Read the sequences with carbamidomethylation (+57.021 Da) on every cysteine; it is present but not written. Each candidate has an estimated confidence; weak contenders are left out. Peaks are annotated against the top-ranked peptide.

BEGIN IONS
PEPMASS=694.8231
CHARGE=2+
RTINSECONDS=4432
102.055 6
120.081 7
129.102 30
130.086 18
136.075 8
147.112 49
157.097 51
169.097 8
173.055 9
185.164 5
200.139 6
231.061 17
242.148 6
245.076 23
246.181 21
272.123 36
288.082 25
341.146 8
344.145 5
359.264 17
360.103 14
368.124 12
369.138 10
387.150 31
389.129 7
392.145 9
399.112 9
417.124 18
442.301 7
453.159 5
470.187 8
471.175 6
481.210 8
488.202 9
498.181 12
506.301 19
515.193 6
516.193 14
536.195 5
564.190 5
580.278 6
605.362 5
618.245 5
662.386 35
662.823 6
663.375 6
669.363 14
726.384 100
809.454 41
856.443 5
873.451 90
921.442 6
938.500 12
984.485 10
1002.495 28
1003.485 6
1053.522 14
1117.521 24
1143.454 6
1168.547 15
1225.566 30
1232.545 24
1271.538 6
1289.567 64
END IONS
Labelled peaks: [(147.112, "y_1 +K"), (246.181, "y_2 +V"), (359.264, "y_3 +L"), (506.301, "y_4 +M[Oxidation]"), (669.363, "y_5 +Y"), (726.384, "y_6 +G"), (873.451, "y_7 +F"), (1002.495, "y_8 +E"), (1117.521, "y_9 +D"), (1232.545, "y_10 +D"), (1289.567, "y_11 +G"), (157.097, "b_2 +VG"), (272.123, "b_3 +D"), (387.150, "b_4 +D"), (516.193, "b_5 +E"), (1143.454, "b_10"), (130.086, "y_1-NH3"), (442.301, "y_4-CH4SO"), (605.362, "y_5-CH4SO"), (662.386, "y_6-CH4SO"), (809.454, "y_7-CH4SO"), (938.500, "y_8-CH4SO"), (984.485, "y_8-H2O"), (1053.522, "y_9-CH4SO"), (1168.547, "y_10-CH4SO"), (1225.566, "y_11-CH4SO"), (369.138, "b_4-H2O"), (498.181, "b_5-H2O"), (129.102, "a_2"), (662.823, "precursor-CH4SO(2+)"), (173.055, "internal-GD"), (231.061, "internal-DD"), (245.076, "internal-DE"), (288.082, "internal-GDD"), (360.103, "internal-DDE"), (368.124, "internal-GYM[Oxidation]"), (392.145, "internal-DEF"), (417.124, "internal-GDDE"), (481.210, "internal-GYM[Oxidation]L"), (515.193, "internal-FGYM[Oxidation]"), (102.055, "imm. E"), (120.081, "imm. F"), (136.075, "imm. Y")]
Assignment: VGDDEFGYM[Oxidation]LVK
ID confidence: 0.99
Other possibilities: -
Modified residues: oxidation on M9
Theoretical neutral mass: 1387.6330 Da
Mass error: -1.0 ppm
Share of listed intensity explained: 88%
Bond coverage: 11 of 11
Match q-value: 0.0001
Measured neutral mass: 1387.632 Da

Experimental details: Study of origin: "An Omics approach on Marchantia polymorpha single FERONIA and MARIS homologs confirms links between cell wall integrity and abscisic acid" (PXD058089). Species sampled: Marchantia polymorpha. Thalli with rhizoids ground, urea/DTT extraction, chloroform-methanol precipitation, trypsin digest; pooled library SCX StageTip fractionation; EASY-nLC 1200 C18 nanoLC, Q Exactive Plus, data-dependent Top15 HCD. The digest was prepared with trypsin. The mass spectrometer used was Q Exactive Plus, with HCD as the fragmentation method.